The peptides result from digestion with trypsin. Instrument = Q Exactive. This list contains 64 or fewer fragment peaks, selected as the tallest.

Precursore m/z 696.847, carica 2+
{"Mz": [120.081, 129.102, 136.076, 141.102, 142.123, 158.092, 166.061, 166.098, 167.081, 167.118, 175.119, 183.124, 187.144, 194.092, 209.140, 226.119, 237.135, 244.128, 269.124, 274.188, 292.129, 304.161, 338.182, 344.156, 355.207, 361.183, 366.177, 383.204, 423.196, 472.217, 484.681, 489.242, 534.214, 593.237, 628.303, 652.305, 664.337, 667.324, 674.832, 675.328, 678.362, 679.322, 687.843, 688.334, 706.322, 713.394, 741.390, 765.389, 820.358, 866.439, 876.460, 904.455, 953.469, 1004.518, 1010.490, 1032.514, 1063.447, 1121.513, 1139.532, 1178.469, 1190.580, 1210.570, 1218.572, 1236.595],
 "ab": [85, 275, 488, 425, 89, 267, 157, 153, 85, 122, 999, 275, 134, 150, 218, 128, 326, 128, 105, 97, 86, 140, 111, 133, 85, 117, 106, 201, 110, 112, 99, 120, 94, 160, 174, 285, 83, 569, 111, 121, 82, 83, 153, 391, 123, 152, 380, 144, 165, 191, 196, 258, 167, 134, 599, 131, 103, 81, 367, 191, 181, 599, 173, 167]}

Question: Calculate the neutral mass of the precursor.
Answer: Using (m/z − 1.00728) × 2, the mass is 1391.679 Da.

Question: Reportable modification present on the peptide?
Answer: Yes. To be listed: an acetaldehyde adduct on the N-terminus.

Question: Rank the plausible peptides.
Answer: [+26.0157]-RAEGSTLYQGER
Reliability: fairly confident, 90%
Not ruled out: none found

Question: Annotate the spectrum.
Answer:
y1+: 175.119
y2+: 304.161
y3+: 361.183
y4+: 489.242
y5+: 652.305
y6+: 765.389
y7+: 866.439
y8+: 953.469
y9+: 1010.490
y10+: 1139.532
y11+: 1210.570
b1+: 183.124
b3+: 383.204
b6+: 628.303
b7+: 741.390
b8+: 904.455
b9+: 1032.514
b11+: 1218.572
y1-NH3+: 158.092
y3-NH3+: 344.156
y4-NH3+: 472.217
y10-H2O+: 1121.513
b2-NH3+: 237.135
b3-NH3+: 366.177
b4-NH3+: 423.196
a3+: 355.207
a7+: 713.394
a8+: 876.460
a9+: 1004.518
a11+: 1190.580
prec-H2O++: 687.843
prec-NH3++: 688.334
internal-YQ: 292.129
imm(Y): 136.076

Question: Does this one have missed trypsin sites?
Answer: 1, namely after R1.